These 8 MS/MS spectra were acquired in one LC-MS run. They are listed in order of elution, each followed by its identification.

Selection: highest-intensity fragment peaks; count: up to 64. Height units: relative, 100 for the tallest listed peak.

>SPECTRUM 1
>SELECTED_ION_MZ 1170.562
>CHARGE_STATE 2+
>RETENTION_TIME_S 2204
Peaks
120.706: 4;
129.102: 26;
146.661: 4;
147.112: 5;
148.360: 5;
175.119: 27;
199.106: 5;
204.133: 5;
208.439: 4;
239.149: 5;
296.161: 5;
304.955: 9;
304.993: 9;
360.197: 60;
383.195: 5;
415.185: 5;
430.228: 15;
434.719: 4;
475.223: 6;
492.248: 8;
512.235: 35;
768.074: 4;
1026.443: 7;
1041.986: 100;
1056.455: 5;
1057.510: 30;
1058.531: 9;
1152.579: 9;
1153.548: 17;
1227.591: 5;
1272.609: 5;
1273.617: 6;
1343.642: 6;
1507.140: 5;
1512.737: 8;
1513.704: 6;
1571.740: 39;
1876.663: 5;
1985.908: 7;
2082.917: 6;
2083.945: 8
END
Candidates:
1) KQPPTSEPMASQPEGSLVDGQR with an M+1 precursor, probability 0.90
Modified residues: none; Molecular formula: C97H159N29O36S; Intensity explained: 57%; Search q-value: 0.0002; Protein match: Spectrin beta chain (Sptbn2, Q68FG2); Location: 2096-2117
Identified fragments: 1041.986 (y20^2), 360.197 (y3), 1571.740 (y15), 512.235 (int(PPTSE)), 175.119 (y1), 1985.908 (y19), 475.223 (y4), 1273.617 (y12 isotope), 1343.642 (y13), 1272.609 (y12), 199.106 (int(PT)), 239.149 (b2-H2O), 296.161 (int(PPT))

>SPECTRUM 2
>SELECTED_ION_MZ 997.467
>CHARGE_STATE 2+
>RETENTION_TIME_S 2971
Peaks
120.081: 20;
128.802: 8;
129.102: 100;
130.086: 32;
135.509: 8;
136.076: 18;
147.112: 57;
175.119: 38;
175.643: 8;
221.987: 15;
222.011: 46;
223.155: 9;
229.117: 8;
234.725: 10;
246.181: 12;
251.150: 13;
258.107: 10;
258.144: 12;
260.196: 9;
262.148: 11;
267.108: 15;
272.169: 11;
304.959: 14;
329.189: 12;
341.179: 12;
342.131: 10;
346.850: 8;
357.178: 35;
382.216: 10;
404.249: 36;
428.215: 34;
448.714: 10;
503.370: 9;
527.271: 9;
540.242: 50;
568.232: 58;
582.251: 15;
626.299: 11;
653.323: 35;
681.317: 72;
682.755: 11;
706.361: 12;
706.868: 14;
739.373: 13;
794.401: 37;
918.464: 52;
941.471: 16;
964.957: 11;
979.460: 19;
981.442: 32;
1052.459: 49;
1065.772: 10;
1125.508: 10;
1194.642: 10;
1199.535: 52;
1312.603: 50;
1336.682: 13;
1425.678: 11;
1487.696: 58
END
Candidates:
1) VSDEHLLFATC(+57.02)SNDGTVK with an M+1 precursor, probability 0.90
Modified residues: carbamidomethylation on C11; Molecular formula: C84H133N23O31S; Intensity explained: 53%; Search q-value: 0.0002; Protein match: Phosphoinositide 3-kinase regulatory subunit 4 (Pik3r4, Q8VD65); Location: 1001-1018
Identified fragments: 129.102 (y1-H2O), 681.317 (b6), 568.232 (b5), 147.112 (y1), 1199.535 (y11), 540.242 (a5), 1312.603 (y12), 1052.459 (y10), 794.401 (b7), 404.249 (y4), 653.323 (a6), 130.086 (y1-NH3), 981.442 (y9), 120.081 (F immonium), 941.471 (b8), 246.181 (y2), 258.144 (int(GTV)), 1425.678 (y13)

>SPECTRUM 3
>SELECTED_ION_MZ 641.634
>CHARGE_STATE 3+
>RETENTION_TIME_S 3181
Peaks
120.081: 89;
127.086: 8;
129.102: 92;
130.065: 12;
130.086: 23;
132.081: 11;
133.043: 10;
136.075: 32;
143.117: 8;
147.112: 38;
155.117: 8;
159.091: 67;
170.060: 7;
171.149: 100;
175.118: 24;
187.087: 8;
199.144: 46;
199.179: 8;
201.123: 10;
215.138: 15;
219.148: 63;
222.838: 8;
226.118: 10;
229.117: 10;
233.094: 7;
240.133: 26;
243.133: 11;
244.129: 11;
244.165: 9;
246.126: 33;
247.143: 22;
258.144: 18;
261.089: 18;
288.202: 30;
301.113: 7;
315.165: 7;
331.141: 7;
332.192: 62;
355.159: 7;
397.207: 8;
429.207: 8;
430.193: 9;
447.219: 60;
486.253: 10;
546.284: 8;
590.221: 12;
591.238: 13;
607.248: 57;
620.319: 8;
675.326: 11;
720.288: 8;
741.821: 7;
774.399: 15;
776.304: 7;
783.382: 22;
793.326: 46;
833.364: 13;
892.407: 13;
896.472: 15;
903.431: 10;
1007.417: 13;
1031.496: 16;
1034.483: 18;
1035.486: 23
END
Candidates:
1) VVLEKDTMDVWC(+57.02)N(+0.98)GQK, probability 0.99
Modified residues: carbamidomethylation on C12 and deamidation on N13; Molecular formula: C82H131N21O28S2; Intensity explained: 54%; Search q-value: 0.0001; Protein match: Fas apoptotic inhibitory molecule 1 (Faim, Q9WUD8); Location: 111-126
Identified fragments: 171.149 (a2), 129.102 (y1-H2O), 159.091 (W immonium), 332.192 (y3), 447.219 (y4), 607.248 (y5), 199.144 (b2), 793.326 (y6), 147.112 (y1), 130.086 (y1-NH3), 258.144 (y2-NH3), 1031.496 (b9), 215.138 (int(LE-CO)), 1007.417 (y8), 590.221 (y5-NH3), 244.129 (int(KD)), 243.133 (int(LE)), 486.253 (int(LEKD)), 133.043 (C(cam) immonium), 430.193 (y4-NH3), 429.207 (y4-H2O), 233.094 (int(TM)), 741.821 (y12^2), 301.113 (int(N(+0.98)GQ)), 315.165 (y3-NH3), 776.304 (y6-NH3)

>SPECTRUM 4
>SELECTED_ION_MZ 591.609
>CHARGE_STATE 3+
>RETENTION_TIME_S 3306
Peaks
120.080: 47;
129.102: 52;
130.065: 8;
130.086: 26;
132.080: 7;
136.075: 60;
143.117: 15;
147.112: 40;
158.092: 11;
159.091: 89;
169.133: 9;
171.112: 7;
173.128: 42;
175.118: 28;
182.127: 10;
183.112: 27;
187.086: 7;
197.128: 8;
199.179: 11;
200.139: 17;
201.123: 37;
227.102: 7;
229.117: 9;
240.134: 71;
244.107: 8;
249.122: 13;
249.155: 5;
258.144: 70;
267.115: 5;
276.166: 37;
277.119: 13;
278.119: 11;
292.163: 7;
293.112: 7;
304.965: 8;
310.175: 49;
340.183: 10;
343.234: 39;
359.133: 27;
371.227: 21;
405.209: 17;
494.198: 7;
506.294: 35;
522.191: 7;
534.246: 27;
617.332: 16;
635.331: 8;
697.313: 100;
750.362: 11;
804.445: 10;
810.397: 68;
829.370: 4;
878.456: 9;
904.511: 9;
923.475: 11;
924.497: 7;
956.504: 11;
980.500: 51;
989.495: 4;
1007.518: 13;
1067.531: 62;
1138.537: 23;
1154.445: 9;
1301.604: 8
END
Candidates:
1) LN(+0.98)GWYMEKDEPVYK, probability 0.90
Modified residues: deamidation on N2; Molecular formula: C82H117N17O25S; Intensity explained: 39%; Protein match: Proteasome adapter and scaffold protein ECM29 (Ecpas, Q6PDI5); Location: 1438-1451
Identified fragments: 159.091 (W immonium), 258.144 (a3), 136.075 (Y immonium), 129.102 (y1-H2O), 310.175 (y2), 147.112 (y1), 201.123 (a2), 506.294 (y4), 359.133 (int(N(+0.98)GW)), 130.086 (y1-NH3), 1138.537 (y9), 617.332 (y5-H2O), 750.362 (y6), 229.117 (b2), 878.456 (y7), 635.331 (y5), 1301.604 (y10), 292.163 (y2-H2O), 989.495 (y8-H2O)

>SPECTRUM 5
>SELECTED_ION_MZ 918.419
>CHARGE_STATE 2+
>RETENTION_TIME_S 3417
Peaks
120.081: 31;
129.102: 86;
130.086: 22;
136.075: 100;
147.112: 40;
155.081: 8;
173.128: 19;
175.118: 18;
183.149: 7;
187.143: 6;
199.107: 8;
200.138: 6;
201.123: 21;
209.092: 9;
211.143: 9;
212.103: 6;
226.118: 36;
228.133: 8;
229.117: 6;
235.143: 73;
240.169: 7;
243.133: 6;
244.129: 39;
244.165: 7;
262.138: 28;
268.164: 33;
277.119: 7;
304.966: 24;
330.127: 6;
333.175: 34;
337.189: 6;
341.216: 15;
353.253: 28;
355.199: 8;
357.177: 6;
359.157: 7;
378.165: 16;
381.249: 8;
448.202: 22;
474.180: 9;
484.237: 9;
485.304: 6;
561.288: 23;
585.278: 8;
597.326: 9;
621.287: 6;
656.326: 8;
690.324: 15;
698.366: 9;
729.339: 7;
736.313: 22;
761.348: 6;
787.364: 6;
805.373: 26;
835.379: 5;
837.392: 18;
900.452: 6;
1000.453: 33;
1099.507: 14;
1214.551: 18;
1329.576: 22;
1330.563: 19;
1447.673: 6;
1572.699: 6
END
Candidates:
1) YVDKDDVYFELDADK with an M+1 precursor, probability 0.99
Modified residues: none; Molecular formula: C83H119N17O30; Intensity explained: 64%; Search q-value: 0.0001; Protein match: Sister chromatid cohesion protein DCC1 (DSCC1, Q14AI0); Location: 259-273
Identified fragments: 136.075 (Y immonium), 129.102 (y1-H2O), 235.143 (a2), 147.112 (y1), 244.129 (y2-H2O), 333.175 (y3), 1000.453 (y8), 120.081 (F immonium), 262.138 (y2), 561.288 (y5), 1329.576 (y11), 448.202 (y4), 130.086 (y1-NH3), 736.313 (b6), 201.123 (int(LD-CO)), 1214.551 (y10), 837.392 (y7), 378.165 (b3), 690.324 (y6), 474.180 (int(DKDD)), 729.339 (y12^2), 277.119 (int(FE)), 359.157 (int(DKD)), 1572.699 (y13), 229.117 (int(LD)), 330.127 (int(DDV)), 621.287 (b5), 243.133 (int(EL)), 835.379 (b7)

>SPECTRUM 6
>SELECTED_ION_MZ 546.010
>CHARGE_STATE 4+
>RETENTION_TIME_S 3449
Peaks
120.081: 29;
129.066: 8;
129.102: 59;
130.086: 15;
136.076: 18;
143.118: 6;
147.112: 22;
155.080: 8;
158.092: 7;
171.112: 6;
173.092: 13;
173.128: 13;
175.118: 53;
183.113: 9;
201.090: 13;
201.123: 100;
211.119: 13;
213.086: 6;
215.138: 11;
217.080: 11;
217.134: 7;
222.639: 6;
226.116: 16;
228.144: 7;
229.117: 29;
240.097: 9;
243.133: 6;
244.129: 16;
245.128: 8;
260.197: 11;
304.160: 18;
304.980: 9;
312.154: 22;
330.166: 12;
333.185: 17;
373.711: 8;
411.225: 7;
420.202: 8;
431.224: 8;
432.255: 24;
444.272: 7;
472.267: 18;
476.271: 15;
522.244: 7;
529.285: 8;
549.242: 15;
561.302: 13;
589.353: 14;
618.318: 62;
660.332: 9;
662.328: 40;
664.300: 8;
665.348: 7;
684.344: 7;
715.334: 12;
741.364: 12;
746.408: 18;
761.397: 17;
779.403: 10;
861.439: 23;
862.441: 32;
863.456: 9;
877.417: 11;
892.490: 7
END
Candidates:
1) ARPFPDGLAEDIDKGEVSAR with a calcium ion in place of two protons (+37.947 Da); the site is not settled, probability 0.90
Protein match: Elongation factor 2 (Eef2, P58252); Location: 606-625
Identified fragments: 618.318 (y6), 175.118 (y1), 120.081 (F immonium), 432.255 (y4), 861.439 (y8), 472.267 (b4), 746.408 (y7), 333.185 (y3), 561.302 (y5), 211.119 (b2-NH3), 741.364 (b7), 431.224 (y8^2), 373.711 (y7^2), 158.092 (y1-NH3), 444.272 (a4), 228.144 (b2), 684.344 (b6)

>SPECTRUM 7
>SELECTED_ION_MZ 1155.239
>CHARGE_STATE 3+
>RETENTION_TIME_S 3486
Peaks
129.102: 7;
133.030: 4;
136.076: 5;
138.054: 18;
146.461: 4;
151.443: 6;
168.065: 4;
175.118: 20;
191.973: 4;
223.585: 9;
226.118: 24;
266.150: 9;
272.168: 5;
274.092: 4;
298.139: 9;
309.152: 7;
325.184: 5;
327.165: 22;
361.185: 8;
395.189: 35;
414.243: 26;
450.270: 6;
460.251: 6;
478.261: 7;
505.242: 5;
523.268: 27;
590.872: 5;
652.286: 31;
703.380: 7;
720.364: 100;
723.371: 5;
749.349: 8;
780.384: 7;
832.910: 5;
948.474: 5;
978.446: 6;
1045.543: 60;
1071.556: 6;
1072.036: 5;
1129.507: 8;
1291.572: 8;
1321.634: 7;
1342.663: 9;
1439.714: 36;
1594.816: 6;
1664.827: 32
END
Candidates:
1) ETLPTQPAGPAEEPPPSVPQPPAEPPAGPPDAAPR with an M+1 precursor, probability 0.90
Modified residues: none; Molecular formula: C154H236N40O51; Intensity explained: 73%; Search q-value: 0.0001
Identified fragments: 720.364 (y15^2), 1045.543 (y11), 1439.714 (y15), 395.189 (int(PPAE)), 1664.827 (y17), 523.268 (y11^2), 414.243 (y4), 226.118 (int(QP)), 327.165 (int(PTQ)), 175.118 (y1), 266.150 (int(PPA)), 298.139 (int(PAE)), 1342.663 (y14), 478.261 (int(PPPSV)), 309.152 (int(PTQ-H2O)), 780.384 (y8), 1321.634 (b13), 1071.556 (y22^2), 832.910 (y17^2), 948.474 (y10), 723.371 (y7), 272.168 (y2), 325.184 (int(VPQ))

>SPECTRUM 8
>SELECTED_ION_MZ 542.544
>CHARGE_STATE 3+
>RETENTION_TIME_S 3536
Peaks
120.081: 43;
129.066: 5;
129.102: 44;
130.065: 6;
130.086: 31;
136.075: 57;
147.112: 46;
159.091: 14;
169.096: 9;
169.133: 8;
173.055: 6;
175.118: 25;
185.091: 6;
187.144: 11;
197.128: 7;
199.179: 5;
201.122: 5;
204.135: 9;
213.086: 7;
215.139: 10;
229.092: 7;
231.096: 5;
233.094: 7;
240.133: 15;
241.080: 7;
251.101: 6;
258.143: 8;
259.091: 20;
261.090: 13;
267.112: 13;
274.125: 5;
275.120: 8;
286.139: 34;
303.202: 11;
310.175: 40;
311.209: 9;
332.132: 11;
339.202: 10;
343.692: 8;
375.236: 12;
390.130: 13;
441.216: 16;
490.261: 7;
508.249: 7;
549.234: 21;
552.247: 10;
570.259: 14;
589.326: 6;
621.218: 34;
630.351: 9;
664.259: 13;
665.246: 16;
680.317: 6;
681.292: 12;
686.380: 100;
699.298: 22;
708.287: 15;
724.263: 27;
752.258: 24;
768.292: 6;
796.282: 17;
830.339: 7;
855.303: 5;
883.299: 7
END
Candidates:
1) NNVTPDMMEEMYK, carrying an aluminium ion in place of three protons (+23.958 Da) at an undetermined site, probability 0.90
Protein match: Large ribosomal subunit protein uL18 (Rpl5, P47962); Location: 229-241
Identified fragments: 136.075 (Y immonium), 147.112 (y1), 129.102 (y1-H2O), 310.175 (y2), 130.086 (y1-NH3), 699.298 (y5), 796.282 (b7), 441.216 (y3), 665.246 (b6), 570.259 (y4), 390.130 (int(MEE)), 681.292 (y5-H2O), 552.247 (y4-H2O), 508.249 (b5-H2O), 830.339 (y6), 229.092 (b2), 768.292 (a7)

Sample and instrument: The sample was taken from Mus musculus. Protease for the digest: trypsin. Instrument: Q Exactive HF; fragmentation: HCD.